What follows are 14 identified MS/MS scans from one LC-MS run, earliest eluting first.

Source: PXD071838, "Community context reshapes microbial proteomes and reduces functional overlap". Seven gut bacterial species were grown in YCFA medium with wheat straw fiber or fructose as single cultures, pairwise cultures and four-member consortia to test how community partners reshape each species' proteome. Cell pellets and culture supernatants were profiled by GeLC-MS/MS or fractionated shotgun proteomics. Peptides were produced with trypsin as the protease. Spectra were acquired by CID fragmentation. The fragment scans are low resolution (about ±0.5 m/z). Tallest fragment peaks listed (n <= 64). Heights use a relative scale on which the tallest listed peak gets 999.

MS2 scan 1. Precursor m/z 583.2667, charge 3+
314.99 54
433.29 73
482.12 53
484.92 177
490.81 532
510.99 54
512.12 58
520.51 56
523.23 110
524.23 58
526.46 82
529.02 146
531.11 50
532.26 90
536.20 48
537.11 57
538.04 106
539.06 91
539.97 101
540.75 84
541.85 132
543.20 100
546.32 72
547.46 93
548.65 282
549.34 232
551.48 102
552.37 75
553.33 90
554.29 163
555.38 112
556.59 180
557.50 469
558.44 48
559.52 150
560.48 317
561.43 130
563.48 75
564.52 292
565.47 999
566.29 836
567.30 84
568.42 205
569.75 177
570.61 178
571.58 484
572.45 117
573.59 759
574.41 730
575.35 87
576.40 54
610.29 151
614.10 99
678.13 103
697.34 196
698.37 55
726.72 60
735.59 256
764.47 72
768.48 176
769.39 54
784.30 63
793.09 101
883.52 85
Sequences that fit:
1. YDDKNKTDASGNTYR, 99%
Intensity explained: 20%
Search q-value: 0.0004
From protein: Putative cell wall binding repeat-containing protein (SAMN02745229_04032, A0A1M6G673)
Residues whose order the peaks leave open: N5-K6, N12-R15
Annotation: b8^2+ or y13^3+ (490.81) | b9^2+ (526.46) | y4-NH3 (536.20) | y4 (553.33) | b10^2+ (569.75) | y5 (610.29) | y11^2+ (614.10) | y12^2+ (678.13) | y6 (697.34) | y6 M+1 (698.37) | y13^2+ (735.59) | b6 (764.47) | y7 (768.48) | y7 M+1 (769.39) | y14^2+ (793.09) | y8 (883.52)

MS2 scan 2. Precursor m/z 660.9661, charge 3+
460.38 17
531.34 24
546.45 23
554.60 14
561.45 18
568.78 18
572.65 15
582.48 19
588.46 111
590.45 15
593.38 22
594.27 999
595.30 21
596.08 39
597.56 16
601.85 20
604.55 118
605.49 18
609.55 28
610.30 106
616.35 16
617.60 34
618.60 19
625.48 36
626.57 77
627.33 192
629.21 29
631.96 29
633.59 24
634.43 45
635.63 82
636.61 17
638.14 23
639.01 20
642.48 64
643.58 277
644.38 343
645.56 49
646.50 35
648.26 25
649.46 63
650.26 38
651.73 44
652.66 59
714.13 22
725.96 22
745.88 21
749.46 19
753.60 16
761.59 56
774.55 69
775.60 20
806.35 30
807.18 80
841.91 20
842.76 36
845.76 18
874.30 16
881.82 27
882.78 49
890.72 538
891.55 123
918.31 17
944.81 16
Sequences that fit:
1. SNPANADRM(+15.99)YAENAQNAK, 99%
Intensity explained: 42%
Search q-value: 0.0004
From protein: Pyruvate:ferredoxin oxidoreductase (SAMN02745229_01393, A0A1M5XY24)
Residues whose order the peaks leave open: S1-N2, A4-A11, E12-N13, A14-K18
Annotation: y5 (531.34) | y16^3+ (594.27) | b11^2+ (604.55) | y6-H2O (627.33) | y15^2+ (841.91) | y16^2+ (890.72)

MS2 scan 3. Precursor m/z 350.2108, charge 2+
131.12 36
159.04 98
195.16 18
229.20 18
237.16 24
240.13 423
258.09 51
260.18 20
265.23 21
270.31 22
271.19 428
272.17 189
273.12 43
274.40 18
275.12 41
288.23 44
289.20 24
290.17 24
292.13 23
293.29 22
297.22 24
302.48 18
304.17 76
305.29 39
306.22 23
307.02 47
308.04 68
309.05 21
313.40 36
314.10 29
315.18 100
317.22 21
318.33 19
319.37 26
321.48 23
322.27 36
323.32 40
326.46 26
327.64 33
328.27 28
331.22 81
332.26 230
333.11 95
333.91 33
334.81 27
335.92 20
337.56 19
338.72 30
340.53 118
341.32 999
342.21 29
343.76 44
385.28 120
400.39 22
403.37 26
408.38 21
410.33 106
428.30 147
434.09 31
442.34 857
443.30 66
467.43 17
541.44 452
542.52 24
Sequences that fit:
1. GTVGIPR, 98%
Intensity explained: 69%
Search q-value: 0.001
Residues whose order the peaks leave open: G1-T2, P6-R7
Annotation: a2 (131.12) | b2 (159.04) | b3-H2O (240.13) | b3 (258.09) | y5^2+ (271.19) | y2 (272.17) | b4-H2O (297.22) | b4 (315.18) | precursor-H2O^2+ (341.32) | y3 (385.28) | b5-H2O (410.33) | b5 (428.30) | y4 (442.34) | y4 M+1 (443.30) | y5 (541.44) | y5 M+1 (542.52)

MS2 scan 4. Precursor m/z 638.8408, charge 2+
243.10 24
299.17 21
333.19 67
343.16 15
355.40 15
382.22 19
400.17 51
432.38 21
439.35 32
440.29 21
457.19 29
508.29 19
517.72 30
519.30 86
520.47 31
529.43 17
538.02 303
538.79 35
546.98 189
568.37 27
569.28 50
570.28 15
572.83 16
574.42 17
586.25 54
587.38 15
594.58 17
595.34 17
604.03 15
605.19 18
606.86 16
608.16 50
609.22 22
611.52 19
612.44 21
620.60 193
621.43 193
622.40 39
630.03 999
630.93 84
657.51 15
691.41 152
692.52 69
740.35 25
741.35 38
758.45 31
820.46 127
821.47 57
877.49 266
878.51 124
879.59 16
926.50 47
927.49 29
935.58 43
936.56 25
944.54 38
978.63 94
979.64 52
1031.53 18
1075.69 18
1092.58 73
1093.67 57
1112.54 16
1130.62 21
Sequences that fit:
1. ALNTGEATSVSVK, 99%
Intensity explained: 74%
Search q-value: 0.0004
From protein: Glutamate synthase (Ferredoxin) (SAMN02745229_03895, A0A1M6FDK2)
Residues whose order the peaks leave open: A1-L2, A7-T8
Annotation: b3 (299.17) | y3 (333.19) | b4 (400.17) | y4 (432.38) | b5 (457.19) | y5 (519.30) | y5 M+1 (520.47) | y11-H2O^2+ (538.02) | y11^2+ (546.98) | b6-H2O (568.37) | b6-NH3 (569.28) | b6-NH3 M+1 (570.28) | b6 (586.25) | b6 M+1 (587.38) | precursor-H2O^2+ (630.03) | y7 (691.41) | y7 M+1 (692.52) | b8-H2O (740.35) | b8-NH3 (741.35) | b8 (758.45) | y8 (820.46) | y8 M+1 (821.47) | y9 (877.49) | y9 M+1 (878.51) | b10-H2O (926.50) | b10 (944.54) | y10 (978.63) | y10 M+1 (979.64) | b11 (1031.53) | y11 (1092.58) | y11 M+1 (1093.67) | b12 (1130.62)

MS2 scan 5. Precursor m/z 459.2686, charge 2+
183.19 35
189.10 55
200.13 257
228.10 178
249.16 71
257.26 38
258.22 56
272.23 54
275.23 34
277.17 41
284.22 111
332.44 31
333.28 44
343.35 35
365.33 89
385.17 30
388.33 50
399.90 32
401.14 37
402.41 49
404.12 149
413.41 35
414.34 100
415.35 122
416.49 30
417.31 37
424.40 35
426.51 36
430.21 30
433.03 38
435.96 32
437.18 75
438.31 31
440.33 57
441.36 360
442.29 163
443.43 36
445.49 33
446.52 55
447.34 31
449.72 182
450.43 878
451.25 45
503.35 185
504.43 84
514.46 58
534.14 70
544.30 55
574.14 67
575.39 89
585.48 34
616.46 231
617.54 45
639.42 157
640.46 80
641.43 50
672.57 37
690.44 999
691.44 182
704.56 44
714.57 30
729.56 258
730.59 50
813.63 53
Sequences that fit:
1. STILVAEGK, 99%
Intensity explained: 34%
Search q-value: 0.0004
From protein: Regulator of protease activity HflC, stomatin/prohibitin superfamily (SAMN02745229_02980, A0A1M6AJH2)
Residues whose order the peaks leave open: S1-T2, G8-K9
Annotation: b2 (189.10) | b3-H2O (284.22) | y3 (333.28) | y7^2+ (365.33) | b4 (415.35) | b4 M+1 (416.49) | precursor-H2O^2+ (450.43) | y5 (503.35) | y5 M+1 (504.43) | b5 (514.46) | b6 (585.48) | y6 (616.46) | y6 M+1 (617.54) | b7 (714.57) | y7 (729.56) | y7 M+1 (730.59)

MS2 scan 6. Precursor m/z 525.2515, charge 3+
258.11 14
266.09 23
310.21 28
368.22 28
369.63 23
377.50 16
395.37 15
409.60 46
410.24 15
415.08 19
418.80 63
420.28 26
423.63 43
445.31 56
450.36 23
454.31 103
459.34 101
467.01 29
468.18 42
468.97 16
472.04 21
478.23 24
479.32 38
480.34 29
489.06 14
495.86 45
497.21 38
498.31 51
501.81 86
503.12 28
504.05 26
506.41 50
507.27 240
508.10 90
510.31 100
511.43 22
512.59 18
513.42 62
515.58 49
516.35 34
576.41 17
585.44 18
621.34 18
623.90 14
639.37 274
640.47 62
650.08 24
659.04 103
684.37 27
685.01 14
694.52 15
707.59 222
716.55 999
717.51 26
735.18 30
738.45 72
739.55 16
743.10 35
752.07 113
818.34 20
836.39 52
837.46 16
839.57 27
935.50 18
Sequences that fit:
1. AADM(+15.99)KSDTVESLYK, 99%
Intensity explained: 61%
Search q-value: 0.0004
From protein: Uncharacterized protein (SAMN02745229_02497, A0A1M5ZNI9)
Residues whose order the peaks leave open: M4-D7, S11-L12, Y13-K14
Annotation: y2 (310.21) | b7^2+ (368.22) | b8^2+ (418.80) | y7^2+ (420.28) | b9-H2O^2+ (459.34) | y13^3+ (501.81) | y4 (510.31) | y4 M+1 (511.43) | y5 (639.37) | y5 M+1 (640.47) | y11^2+ (659.04) | y12-H2O^2+ (707.59) | y12^2+ (716.55) | y6 (738.45) | y6 M+1 (739.55) | y13^2+ (752.07) | b8-H2O (818.34) | b8 (836.39) | b8 M+1 (837.46) | y7 (839.57) | b9 (935.50)

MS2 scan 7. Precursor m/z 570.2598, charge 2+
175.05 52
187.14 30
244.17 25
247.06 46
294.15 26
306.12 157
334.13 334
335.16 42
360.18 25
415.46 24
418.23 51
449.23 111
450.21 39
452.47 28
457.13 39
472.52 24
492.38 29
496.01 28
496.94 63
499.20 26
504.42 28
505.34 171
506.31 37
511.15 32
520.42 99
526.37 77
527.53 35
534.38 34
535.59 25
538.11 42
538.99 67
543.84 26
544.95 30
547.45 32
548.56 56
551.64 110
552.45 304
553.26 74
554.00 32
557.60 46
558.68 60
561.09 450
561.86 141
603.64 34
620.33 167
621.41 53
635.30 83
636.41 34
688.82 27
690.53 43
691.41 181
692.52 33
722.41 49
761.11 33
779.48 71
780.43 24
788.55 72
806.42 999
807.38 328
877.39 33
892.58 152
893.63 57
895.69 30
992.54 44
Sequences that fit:
1. FWDADSGSVR, 99%
Intensity explained: 61%
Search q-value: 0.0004
From protein: ABC-type transport system involved in cytochrome bd biosynthesis, ATPase and permease components (SAMN02745229_03159, A0A1M6BIA0)
Residues whose order the peaks leave open: S8-R10
Annotation: a2 (306.12) | b2 (334.13) | y4 (418.23) | b3 (449.23) | b3 M+1 (450.21) | y5 (505.34) | y5 M+1 (506.31) | b4 (520.42) | precursor-H2O^2+ (561.09) | y6 (620.33) | y6 M+1 (621.41) | b5 (635.30) | b5 M+1 (636.41) | y7 (691.41) | y7 M+1 (692.52) | b6 (722.41) | b7 (779.48) | b7 M+1 (780.43) | y8 (806.42) | y8 M+1 (807.38) | y9 (992.54)

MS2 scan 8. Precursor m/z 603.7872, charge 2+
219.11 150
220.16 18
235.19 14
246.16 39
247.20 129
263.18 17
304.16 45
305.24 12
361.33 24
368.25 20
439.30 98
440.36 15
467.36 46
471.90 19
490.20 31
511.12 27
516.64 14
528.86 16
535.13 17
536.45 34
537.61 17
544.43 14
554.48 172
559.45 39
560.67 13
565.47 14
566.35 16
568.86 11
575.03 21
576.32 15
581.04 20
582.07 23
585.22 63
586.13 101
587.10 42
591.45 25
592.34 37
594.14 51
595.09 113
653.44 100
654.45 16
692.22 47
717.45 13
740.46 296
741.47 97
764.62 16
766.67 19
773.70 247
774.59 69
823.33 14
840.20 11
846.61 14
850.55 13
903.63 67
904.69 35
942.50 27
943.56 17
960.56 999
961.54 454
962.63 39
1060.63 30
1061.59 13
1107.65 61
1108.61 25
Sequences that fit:
1. VFGYSYEDVK, 99%
Intensity explained: 57%
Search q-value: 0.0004
From protein: Glutamate synthase (Ferredoxin) (SAMN02745229_03895, A0A1M6FDK2)
Residues whose order the peaks leave open: none
Annotation: y2 (246.16) | b2 (247.20) | b3 (304.16) | y3 (361.33) | a4 (439.30) | b4 (467.36) | b5-H2O (536.45) | b5 or y9^2+ (554.48) | precursor-H2O^2+ (595.09) | y5 (653.44) | y5 M+1 (654.45) | b6 (717.45) | y6 (740.46) | y6 M+1 (741.47) | y7 (903.63) | y7 M+1 (904.69) | y8-H2O (942.50) | y8 (960.56) | b9 (1060.63) | b9 M+1 (1061.59) | y9 (1107.65) | y9 M+1 (1108.61)

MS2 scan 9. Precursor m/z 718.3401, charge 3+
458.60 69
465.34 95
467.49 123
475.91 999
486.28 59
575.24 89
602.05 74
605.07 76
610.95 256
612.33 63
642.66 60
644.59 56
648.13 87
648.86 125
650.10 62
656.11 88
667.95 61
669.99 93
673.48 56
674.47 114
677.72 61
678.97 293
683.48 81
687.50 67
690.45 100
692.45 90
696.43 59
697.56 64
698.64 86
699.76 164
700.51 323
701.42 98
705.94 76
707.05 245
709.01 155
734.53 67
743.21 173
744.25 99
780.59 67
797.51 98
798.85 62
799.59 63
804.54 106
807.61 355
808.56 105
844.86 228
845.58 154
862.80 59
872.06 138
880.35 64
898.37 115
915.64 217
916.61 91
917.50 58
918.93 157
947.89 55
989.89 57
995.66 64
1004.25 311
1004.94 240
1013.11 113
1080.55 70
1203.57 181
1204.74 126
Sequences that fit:
1. (-17.03)-QVLSEKEYQDAREEFGNK, 99%
Intensity explained: 46%
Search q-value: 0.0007
From protein: DNA-directed RNA polymerase subunit beta' (rpoC, A0A1M5ZRN0)
Residues whose order the peaks leave open: Q1-L3, Y8-D10, A11-E14, F15-N17
Annotation: y4 (465.34) | y8^2+ (475.91) | y15^3+ (610.95) | y11-H2O^2+ or b17^3+ (669.99) | y11^2+ (678.97) | b12-H2O^2+ (707.05) | y12^2+ (743.21) | b7 (797.51) | y13^2+ (807.61) | b14^2+ (844.86) | y14^2+ (872.06) | y15^2+ (915.64) | b17^2+ (1004.25) | b10 (1203.57) | b10 M+1 (1204.74)

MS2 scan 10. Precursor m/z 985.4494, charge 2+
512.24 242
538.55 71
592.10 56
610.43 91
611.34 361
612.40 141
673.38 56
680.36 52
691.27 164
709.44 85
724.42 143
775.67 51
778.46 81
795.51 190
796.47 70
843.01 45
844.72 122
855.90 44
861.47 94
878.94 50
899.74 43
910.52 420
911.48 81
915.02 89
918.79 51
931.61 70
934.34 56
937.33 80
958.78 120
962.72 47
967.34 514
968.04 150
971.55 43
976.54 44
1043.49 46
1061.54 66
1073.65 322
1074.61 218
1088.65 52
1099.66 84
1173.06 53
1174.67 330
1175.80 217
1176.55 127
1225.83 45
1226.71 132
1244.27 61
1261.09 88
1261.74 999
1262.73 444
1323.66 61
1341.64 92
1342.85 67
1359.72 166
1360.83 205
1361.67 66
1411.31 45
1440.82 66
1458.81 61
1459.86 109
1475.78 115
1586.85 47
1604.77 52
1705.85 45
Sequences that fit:
1. YTTEDVSTYDAIVYDSK, 99%
Intensity explained: 66%
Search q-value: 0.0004
From protein: ABC-2 type transport system permease protein (SAMN02745229_01064, A0A1M5WLI4)
Residues whose order the peaks leave open: Y1-T2, T3-E4, Y14-K17
Annotation: y4 (512.24) | b5 (610.43) | y5 (611.34) | y5 M+1 (612.40) | b6-H2O (691.27) | b6 (709.44) | y6 (724.42) | b7-H2O or y7-NH3 (778.46) | y7 (795.51) | b7 (796.47) | y15-H2O^2+ (844.72) | y8 (910.52) | y8 M+1 (911.48) | precursor-H2O^2+ (976.54) | b9-NH3 (1043.49) | y9 (1073.65) | y9 M+1 (1074.61) | y10 (1174.67) | y10 M+1 (1175.80) | y11 (1261.74) | y11 M+1 (1262.73) | b12-H2O (1341.64) | b12 (1359.72) | y12 (1360.83) | y12 M+1 (1361.67) | b13-H2O (1440.82) | y13 (1475.78) | y14-H2O (1586.85) | y15 (1705.85)

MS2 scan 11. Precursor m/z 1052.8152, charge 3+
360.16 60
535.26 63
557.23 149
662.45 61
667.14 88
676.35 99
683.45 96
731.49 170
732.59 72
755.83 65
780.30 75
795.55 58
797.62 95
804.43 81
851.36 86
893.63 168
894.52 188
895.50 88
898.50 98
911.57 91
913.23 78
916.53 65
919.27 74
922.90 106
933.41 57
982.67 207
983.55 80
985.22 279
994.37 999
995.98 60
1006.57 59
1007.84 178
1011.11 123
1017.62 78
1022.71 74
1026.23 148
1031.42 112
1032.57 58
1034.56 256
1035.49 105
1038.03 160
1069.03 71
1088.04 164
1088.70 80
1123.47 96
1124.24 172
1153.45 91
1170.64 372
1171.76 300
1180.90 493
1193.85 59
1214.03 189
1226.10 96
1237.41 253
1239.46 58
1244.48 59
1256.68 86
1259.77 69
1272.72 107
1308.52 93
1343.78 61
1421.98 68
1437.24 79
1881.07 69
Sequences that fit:
1. NAVEQAALNAGMPTQQEM(+15.99)QAYYSSPVDAR, 90%
Intensity explained: 54%
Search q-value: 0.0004
From protein: Uncharacterized protein (SAMN02745229_02497, A0A1M5ZNI9)
Residues whose order the peaks leave open: N1-Q5, G11-M12, P13-M18, Q19-Y21, P25-R29
Annotation: y5 (557.23) | y7 (731.49) | y7 M+1 (732.59) | b8 (797.62) | y8 (894.52) | y8 M+1 (895.50) | b9 (911.57) | b10 (982.67) | b10 M+1 (983.55) | y17-H2O^2+ (985.22) | y17^2+ (994.37) | b11-NH3 (1022.71) | y19^2+ (1088.04) | b12 (1170.64) | b12 M+1 (1171.76) | y21^2+ (1180.90) | b22^2+ (1214.03) | y22^2+ (1237.41) | y11 (1256.68) | y23^2+ (1272.72) | y24^2+ (1308.52)

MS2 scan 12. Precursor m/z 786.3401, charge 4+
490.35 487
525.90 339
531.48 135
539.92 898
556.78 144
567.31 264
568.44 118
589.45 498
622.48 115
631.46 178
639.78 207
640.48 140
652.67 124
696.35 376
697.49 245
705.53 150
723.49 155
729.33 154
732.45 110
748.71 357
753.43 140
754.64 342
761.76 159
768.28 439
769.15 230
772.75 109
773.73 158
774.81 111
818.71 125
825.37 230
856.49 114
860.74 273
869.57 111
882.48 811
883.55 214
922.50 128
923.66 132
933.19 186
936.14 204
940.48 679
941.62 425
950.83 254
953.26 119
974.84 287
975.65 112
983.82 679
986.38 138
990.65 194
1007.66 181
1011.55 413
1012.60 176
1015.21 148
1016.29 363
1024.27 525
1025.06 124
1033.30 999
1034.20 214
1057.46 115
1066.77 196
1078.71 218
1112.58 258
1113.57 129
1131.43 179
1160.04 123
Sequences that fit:
1. VDHTDAENPVVTDEITYMTADEEDNYR, 99%
Intensity explained: 59%
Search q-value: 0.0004
From protein: DNA-directed RNA polymerase subunit beta (rpoB, A0A1M5ZRY5)
Residues whose order the peaks leave open: V1-E7, D13-I15, T16-Y17, D24-R27
Annotation: b9^2+ (490.35) | b10^2+ (539.92) | y4 (567.31) | b11^2+ (589.45) | y5 (696.35) | y12^2+ (754.64) | b7 (768.28) | b7 M+1 (769.15) | b15^2+ (818.71) | y6 (825.37) | b8 (882.48) | b8 M+1 (883.55) | y7-H2O (922.50) | y15^2+ (933.19) | y7 (940.48) | y7 M+1 (941.62) | b17^2+ (950.83) | y16^2+ (983.82) | y8 (1011.55) | y8 M+1 (1012.60) | b18^2+ (1016.29) | y17^2+ (1033.30) | b19^2+ (1066.77) | y9 (1112.58) | y9 M+1 (1113.57)

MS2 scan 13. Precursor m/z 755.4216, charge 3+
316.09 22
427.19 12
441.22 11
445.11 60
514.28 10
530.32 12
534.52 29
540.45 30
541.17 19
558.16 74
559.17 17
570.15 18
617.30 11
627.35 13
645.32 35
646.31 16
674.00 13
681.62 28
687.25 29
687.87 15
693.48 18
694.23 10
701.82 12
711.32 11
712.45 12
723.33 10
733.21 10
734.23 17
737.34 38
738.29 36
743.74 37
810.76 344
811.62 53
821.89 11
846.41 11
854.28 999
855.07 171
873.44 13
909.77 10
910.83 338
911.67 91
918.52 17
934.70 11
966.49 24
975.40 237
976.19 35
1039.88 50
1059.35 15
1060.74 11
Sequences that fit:
1. DAEEISPQTLINIKPVQAAVK, 90%
Intensity explained: 71%
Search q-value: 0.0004
From protein: DNA-directed RNA polymerase subunit beta (rpoB, A0A1M5ZRY5)
Residues whose order the peaks leave open: D1-A2, P7-I11, N12-K21
Annotation: b3 (316.09) | b4 (445.11) | y10^2+ (534.52) | b5 (558.16) | b5 M+1 (559.17) | b6 (645.32) | b6 M+1 (646.31) | y15^2+ (810.76) | y16^2+ (854.28) | y17^2+ (910.83) | y18^2+ (975.40) | y19^2+ (1039.88)

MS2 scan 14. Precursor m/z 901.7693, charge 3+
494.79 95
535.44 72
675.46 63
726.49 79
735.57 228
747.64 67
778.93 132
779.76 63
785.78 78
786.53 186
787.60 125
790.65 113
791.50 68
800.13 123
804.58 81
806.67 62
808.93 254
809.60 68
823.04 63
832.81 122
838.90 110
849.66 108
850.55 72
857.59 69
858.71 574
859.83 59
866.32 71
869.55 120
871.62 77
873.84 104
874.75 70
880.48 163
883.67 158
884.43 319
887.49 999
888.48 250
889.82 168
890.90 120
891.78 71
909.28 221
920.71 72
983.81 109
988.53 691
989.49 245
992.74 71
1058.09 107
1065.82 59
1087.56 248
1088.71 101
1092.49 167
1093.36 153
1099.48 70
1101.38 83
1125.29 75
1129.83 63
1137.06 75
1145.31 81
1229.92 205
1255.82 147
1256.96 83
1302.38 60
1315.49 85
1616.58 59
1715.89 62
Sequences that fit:
1. ATTEVFFEDATKEFVTPDTAAWAR, 90%
Intensity explained: 57%
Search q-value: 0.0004
From protein: Uncharacterized protein (SAMN02745229_02497, A0A1M5ZNI9)
Residues whose order the peaks leave open: A1-E8, A10-E13, A20-W22, A23-R24
Annotation: y9^2+ (494.79) | y6 (675.46) | b13-H2O^2+ (726.49) | b13^2+ (735.57) | y7 (790.65) | y7 M+1 (791.50) | b14-H2O^2+ (800.13) | b14^2+ (808.93) | y15^2+ (832.81) | b15-H2O^2+ (849.66) | b15^2+ (858.71) | y8-H2O (869.55) | y8 (887.49) | y8 M+1 (888.48) | y16^2+ (889.82) | b16^2+ (909.28) | y9 (988.53) | y9 M+1 (989.49) | b19^2+ (1065.82) | y10 (1087.56) | y10 M+1 (1088.71) | b20^2+ or y19^2+ (1101.38) | b22^2+ (1229.92) | b15 (1715.89)